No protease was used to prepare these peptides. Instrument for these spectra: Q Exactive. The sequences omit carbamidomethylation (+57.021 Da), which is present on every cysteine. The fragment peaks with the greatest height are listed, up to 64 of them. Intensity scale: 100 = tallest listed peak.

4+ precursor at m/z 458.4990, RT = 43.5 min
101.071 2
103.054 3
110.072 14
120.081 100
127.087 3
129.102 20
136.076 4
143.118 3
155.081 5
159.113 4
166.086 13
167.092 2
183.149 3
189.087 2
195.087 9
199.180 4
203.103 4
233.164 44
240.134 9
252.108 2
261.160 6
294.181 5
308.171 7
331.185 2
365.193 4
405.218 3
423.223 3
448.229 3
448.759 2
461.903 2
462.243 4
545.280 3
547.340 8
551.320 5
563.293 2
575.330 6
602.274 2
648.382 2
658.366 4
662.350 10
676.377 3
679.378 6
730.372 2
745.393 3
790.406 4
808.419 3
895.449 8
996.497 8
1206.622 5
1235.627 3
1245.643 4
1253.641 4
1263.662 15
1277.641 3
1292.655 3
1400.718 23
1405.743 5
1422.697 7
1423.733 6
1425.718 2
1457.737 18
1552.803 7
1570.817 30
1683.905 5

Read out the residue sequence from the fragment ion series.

With m/z 458.4990 and charge 4+, the precursor has a neutral mass of 1829.967 Da.

y series, reading in from the C-terminus, initial value water plus a proton (19.018):
y1 166.086: +147.068 = F
y2 294.181: +128.095 = K
y3 423.223: +129.042 = E
y4 551.320: +128.097 = K
y5 679.378: +128.058 = Q
y6 808.419: +129.041 = E
y7 895.449: +87.030 = S
y8 996.497: +101.048 = T
y ion 1263.662: +267.165 = a stretch of undetermined residues
y ion 1400.718: +137.056 = H
y ion 1457.737: +57.019 = G
y ion 1570.817: +113.080 = L/I
y ion 1683.905: +113.088 = L/I
The last y ion falls 147.07 short of MH+, which corresponds to F

What the steps support is FLLGH(267.165 Da)TSEQKEKF; they leave the rest open. Mass does not tell L from I, so L stands for either.

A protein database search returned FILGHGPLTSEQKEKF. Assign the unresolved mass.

The gap of 267.165 is GPL, calculated 267.158.
Its calculated mass is 1829.968 Da, and the precursor gives 1829.967.

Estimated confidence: 0.99
Identified fragments: imm. F at 120.081, a2+ at 233.164, y14+ at 1570.817, y12+ at 1400.718, y13+ at 1457.737, y11+ at 1263.662, imm. H at 110.072, y1+ at 166.086, y5-NH3+ at 662.350, int. GH at 195.087, y7+ at 895.449, y8+ at 996.497, int. LGH at 308.171, y14-H2O+ at 1552.803, b2+ at 261.160, y5+ at 679.378, y15+ at 1683.905, y2+ at 294.181, y4+ at 551.320, int. GP at 155.081, y13++++ at 365.193, y11-H2O+ at 1245.643, y6-H2O+ at 790.406, y6+ at 808.419, y3+ at 423.223, int. GP-CO at 127.087, y7++ at 448.229, int. GHG at 252.108, int. GH-CO at 167.092, imm. Q at 101.071, y5-H2O++ at 331.185, int. TS at 189.087